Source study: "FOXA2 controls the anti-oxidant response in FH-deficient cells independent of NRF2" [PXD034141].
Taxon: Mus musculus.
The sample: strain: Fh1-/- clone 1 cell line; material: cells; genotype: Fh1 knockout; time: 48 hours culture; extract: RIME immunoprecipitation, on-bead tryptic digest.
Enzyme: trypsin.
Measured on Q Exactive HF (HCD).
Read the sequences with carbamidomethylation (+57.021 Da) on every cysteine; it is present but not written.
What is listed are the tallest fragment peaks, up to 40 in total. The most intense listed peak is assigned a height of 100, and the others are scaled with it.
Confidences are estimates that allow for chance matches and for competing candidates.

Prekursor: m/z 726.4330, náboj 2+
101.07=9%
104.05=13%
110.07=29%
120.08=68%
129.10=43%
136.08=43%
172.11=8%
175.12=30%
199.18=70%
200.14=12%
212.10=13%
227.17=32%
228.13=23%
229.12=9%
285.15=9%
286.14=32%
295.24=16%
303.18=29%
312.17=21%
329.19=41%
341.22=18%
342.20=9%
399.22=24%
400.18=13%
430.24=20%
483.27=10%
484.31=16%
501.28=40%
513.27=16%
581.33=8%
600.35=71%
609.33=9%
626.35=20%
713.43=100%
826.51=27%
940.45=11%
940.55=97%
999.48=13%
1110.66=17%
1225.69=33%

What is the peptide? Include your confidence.
LLN[Deamidated]GINIIVATPGR, 0.99

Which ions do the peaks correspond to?
175.12,y1
329.19,y3
430.24,y4
501.28,y5
600.35,y6
713.43,y7
826.51,y8
940.55,y9
1110.66,y11
1225.69,y12
227.17,b2
342.20,b3
399.22,b4
626.35,b6
312.17,y3-NH3
483.27,y5-H2O
609.33,b6-NH3
199.18,a2
200.14,internal IN-CO
228.13,internal IN
229.12,internal LN[Deamidated]
285.15,internal GIN
286.14,internal LN[Deamidated]G
341.22,internal INI
400.18,internal N[Deamidated]GIN

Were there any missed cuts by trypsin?
There are none.

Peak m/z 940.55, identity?
The ion at m/z 940.55 is y9, corresponding to the last 9 residues (NIIVATPGR), charge 1+.

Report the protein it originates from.
ATP-dependent RNA helicase DDX18 (Ddx18, Q8K363), residues 288 to 301.